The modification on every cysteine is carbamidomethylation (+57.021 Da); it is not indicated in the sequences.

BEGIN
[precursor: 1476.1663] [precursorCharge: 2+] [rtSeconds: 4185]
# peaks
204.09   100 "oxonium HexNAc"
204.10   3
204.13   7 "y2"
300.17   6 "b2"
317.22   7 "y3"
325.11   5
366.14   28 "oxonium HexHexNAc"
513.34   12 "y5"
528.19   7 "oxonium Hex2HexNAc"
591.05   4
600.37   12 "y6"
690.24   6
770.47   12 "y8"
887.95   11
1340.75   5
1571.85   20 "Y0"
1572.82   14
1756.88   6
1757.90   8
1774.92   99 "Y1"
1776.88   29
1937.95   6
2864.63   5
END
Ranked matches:
#1 IWVN(HexNAc2Hex6)SSDGISPVIGK with an M+1 precursor | fairly high
Molecular formula: C123H200N20O62
Theoretical neutral mass: 2949.3112 Da
Share of listed intensity explained: 75%
From protein: Sucrase-isomaltase, intestinal (Mgam, A0A571BF69)
Position in protein: 450-464
Observed mass: 2950.318 Da (M+1 peak)
Order not shown by the fragments: I1-W2, V3-D7, G8-I9, P11-V12, G14-K15

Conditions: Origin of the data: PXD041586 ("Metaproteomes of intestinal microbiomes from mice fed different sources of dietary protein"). Sample conditions: strain: C57BL/6J; material: feces; treatment: 20% casein protein diet. Enzyme: trypsin. The peptide ions were fragmented by HCD; the mass spectrometer was Q Exactive HF.